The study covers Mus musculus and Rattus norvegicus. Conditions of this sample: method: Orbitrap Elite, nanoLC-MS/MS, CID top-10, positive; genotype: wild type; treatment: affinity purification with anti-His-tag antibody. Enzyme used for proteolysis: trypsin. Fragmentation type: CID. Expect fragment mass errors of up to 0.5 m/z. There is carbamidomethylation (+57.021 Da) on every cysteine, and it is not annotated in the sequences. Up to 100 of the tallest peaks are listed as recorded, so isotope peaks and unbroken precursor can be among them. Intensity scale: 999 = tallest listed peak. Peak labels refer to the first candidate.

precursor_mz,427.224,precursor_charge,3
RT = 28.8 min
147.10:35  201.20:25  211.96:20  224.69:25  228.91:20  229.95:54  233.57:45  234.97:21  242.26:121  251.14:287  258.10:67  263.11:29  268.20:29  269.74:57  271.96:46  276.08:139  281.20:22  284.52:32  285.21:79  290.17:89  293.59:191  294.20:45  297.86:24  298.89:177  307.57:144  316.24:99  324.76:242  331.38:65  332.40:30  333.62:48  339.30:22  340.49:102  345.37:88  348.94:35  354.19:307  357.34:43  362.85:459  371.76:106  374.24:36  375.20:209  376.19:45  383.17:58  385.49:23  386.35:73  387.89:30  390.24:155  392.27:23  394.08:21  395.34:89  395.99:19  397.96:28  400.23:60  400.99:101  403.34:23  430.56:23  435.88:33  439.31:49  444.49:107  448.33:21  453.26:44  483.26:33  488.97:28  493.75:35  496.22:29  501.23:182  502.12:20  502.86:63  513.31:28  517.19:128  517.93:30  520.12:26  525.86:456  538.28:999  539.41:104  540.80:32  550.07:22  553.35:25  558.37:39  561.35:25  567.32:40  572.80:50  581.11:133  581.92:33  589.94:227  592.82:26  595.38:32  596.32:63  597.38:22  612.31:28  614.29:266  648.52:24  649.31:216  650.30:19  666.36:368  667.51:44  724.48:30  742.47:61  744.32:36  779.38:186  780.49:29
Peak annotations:
- y1 +K, 147.10
- y2 +E, 276.08
- y3 +V, 375.20
- y4 +Y, 538.28
- y5 +Q, 666.36
- y6 +L, 779.38
- y6²⁺, 390.24
- y8²⁺ +RD, 525.86
- y9²⁺ +Q, 589.94
- b4, 501.23
- b4²⁺, 251.14
- b5 +L, 614.29
- b5²⁺, 307.57
- b6²⁺ +Q, 371.76
- y5-NH3, 649.31
- y5-H2O²⁺, 324.76
- b6-H2O²⁺, 362.85
- y3 iso1, 376.19
- b4 iso1, 502.12
- y4 iso1, 539.41
- y5-NH3 iso1, 650.30
- y5 iso1, 667.51
- y6 iso1, 780.49
Proposed peptide: TQRDLQYVEK
Posterior probability: 0.99
Modifications: none | Molecular formula: C55H90N16O19 | Monoisotopic mass: 1278.6568 Da | Share of listed intensity explained: 55% | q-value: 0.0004 | Measured neutral mass: 1278.650 Da